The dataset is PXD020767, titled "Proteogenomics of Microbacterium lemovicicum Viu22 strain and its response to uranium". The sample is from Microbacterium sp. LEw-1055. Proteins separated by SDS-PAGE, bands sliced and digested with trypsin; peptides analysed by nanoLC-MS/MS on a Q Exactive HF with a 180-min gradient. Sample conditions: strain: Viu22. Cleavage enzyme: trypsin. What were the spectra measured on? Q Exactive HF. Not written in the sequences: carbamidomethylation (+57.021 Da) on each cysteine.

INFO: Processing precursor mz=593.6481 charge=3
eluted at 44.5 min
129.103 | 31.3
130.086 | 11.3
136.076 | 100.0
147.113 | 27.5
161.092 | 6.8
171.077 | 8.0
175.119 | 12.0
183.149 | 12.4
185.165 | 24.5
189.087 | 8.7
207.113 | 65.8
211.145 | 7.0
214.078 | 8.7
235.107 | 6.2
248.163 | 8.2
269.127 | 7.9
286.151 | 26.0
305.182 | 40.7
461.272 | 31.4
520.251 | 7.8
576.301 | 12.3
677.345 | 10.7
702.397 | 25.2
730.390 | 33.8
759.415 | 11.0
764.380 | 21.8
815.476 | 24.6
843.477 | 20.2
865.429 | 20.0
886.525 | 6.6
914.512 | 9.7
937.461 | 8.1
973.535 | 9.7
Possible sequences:
#1 AYERPILATSTDGVGTK (firm)
Mods: none
Chemical formula: C77H127N21O27
Calculated monoisotopic mass: 1777.9210 Da
Matched intensity: 87%
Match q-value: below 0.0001
Precursor neutral mass: 1777.922 Da
Residues the ladder does not order: A1-Y2, E3-R4, P5-I6, G13-V14
Peak assignments:
147.11  y1
248.16  y2
305.18  y3
461.27  y5
576.30  y6
677.35  y7
764.38  y8
865.43  y9
235.11  b2
520.25  b4
730.39  b6
843.48  b7
914.51  b8
129.10  y1-H2O
130.09  y1-NH3
207.11  a2
702.40  a6
815.48  a7
161.09  TS-CO internal
171.08  TS-H2O internal
183.15  PI-CO internal
189.09  TS internal
211.15  PI internal
286.15  ER internal
136.08  imm(Y)